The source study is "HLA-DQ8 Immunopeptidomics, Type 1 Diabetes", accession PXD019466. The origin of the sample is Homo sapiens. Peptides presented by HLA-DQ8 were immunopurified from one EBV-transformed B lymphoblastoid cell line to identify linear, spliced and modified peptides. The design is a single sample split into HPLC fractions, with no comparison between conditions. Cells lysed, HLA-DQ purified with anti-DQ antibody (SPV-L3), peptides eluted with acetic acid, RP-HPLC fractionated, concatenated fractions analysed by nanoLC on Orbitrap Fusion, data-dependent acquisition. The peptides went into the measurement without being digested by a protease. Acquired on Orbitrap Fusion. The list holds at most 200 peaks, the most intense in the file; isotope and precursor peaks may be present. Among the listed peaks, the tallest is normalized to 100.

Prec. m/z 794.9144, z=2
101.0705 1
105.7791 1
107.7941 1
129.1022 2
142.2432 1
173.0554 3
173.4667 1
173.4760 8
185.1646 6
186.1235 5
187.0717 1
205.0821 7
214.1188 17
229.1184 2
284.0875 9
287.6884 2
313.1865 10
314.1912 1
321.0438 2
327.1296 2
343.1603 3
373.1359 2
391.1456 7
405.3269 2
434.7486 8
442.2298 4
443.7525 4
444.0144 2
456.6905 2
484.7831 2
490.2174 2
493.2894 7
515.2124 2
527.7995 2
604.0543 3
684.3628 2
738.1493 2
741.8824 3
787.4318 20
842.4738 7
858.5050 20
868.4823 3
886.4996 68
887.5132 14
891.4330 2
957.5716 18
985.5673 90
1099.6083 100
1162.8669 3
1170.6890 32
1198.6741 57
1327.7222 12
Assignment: IVDRTTTVVNVEGDA, 99%
Modified residues: none; Monoisotopic mass: 1587.8104 Da; Cleavages seen: 7 of 14; Protein match: Neutral amino acid transporter A (SLC1A4, P43007); Organism: Homo sapiens; Precursor neutral mass: 1587.814 Da
Peak assignments: b10 at 1099.6083, b9 at 985.5673, b8 at 886.4996, b11 at 1198.6741, a11 at 1170.6890, a8 at 858.5050, b7 at 787.4318, a9 at 957.5716, internal VN at 214.1188, b12 at 1327.7222, internal VVN at 313.1865, b8-18^2+ at 434.7486, b9^2+ at 493.2894, y4 at 391.1456, y2 at 205.0821, a2 at 185.1646, internal VN-28 at 186.1235, internal VNVE at 442.2298, b8^2+ at 443.7525, internal NVE at 343.1603, b8-18 at 868.4823, internal GD at 173.0554, b14-17^2+ at 741.8824, internal VE at 229.1184, y4-18 at 373.1359, b13-17^2+ at 684.3628, y5 at 490.2174, y2-18 at 187.0717, internal VVN isotope at 314.1912